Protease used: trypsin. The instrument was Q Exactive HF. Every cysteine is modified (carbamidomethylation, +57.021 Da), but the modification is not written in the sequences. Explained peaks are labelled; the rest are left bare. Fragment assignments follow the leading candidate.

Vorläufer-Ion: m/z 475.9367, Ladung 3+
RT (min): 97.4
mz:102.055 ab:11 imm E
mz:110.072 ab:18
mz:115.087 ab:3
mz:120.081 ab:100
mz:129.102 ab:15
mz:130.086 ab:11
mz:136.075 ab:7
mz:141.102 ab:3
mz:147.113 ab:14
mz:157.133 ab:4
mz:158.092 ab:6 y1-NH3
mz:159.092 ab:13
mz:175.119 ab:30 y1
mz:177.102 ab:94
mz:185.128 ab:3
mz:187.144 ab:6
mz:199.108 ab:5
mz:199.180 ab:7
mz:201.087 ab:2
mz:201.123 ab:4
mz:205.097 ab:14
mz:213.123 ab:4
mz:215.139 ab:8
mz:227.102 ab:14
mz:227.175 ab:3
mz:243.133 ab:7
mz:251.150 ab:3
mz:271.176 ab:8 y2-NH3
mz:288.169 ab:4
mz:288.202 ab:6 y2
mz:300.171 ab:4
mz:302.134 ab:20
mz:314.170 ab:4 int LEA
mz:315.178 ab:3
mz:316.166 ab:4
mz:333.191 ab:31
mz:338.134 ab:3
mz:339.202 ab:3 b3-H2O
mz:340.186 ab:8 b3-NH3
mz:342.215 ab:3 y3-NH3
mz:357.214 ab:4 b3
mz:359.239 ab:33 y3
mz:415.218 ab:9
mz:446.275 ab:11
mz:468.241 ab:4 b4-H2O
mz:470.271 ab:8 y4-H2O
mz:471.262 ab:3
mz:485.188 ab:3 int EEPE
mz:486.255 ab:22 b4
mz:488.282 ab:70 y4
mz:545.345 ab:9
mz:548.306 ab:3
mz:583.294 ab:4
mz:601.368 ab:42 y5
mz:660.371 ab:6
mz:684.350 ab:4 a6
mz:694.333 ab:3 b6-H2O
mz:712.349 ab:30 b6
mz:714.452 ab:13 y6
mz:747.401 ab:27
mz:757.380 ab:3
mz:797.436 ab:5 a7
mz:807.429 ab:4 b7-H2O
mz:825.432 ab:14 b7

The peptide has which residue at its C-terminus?
R, arginine.

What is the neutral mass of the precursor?
A neutral mass of 1424.788 Da follows from (m/z − 1.00728) × 3.

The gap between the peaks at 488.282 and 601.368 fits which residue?
The spacing comes out at 113.086. That corresponds to leucine or isoleucine (L/I), residue mass 113.084.

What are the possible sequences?
KVEEPELLEAIR, near certain, 99%

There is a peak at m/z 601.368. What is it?
m/z 601.368 is due to y5, that is, the last 5 residues (LEAIR), charge 1+.

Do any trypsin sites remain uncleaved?
Missed cleavages: 1; C-terminal to K1.